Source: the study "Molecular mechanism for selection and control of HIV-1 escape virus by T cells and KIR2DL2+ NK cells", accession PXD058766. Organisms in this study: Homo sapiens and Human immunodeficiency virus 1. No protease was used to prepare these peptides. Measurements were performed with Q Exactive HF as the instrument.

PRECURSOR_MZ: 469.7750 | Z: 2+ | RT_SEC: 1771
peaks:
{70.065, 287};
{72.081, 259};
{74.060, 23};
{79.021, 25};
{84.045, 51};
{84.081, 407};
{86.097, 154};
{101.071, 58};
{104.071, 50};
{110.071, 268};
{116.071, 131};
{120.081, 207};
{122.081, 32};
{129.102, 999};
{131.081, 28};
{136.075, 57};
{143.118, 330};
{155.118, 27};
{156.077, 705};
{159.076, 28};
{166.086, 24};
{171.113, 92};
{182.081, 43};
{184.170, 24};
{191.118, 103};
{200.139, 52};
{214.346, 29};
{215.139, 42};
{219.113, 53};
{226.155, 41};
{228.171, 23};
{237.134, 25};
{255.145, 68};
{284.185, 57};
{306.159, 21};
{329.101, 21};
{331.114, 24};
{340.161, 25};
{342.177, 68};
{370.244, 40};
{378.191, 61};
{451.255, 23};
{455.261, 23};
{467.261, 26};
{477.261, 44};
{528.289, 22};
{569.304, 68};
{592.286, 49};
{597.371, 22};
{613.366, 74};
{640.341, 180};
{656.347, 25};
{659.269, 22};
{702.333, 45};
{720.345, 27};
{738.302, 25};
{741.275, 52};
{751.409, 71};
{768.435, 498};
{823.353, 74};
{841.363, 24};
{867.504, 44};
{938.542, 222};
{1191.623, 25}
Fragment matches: [(156.077, "y1"), (255.145, "y2"), (342.177, "y3"), (455.261, "y4"), (569.304, "y5"), (640.341, "y6"), (768.435, "y7"), (867.504, "y8"), (171.113, "b2"), (370.244, "b4"), (597.371, "b6"), (237.134, "y2-H2O"), (751.409, "y7-NH3"), (467.261, "b5-NH3"), (143.118, "a2"), (938.542, "precursor"), (200.139, "KA internal"), (228.171, "VK internal"), (72.081, "V immonium"), (84.081, "K-NH3 immonium"), (86.097, "L/I immonium"), (110.071, "H immonium")]
Assignment: AVKANISVH (99%)
PTMs: none; Elemental formula: C41H71N13O12; Matched intensity: 54%; Bond coverage: 8 of 8; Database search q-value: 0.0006; Protein's organism: Homo sapiens; Neutral mass: 937.535 Da; Order not fixed by the main ion series: none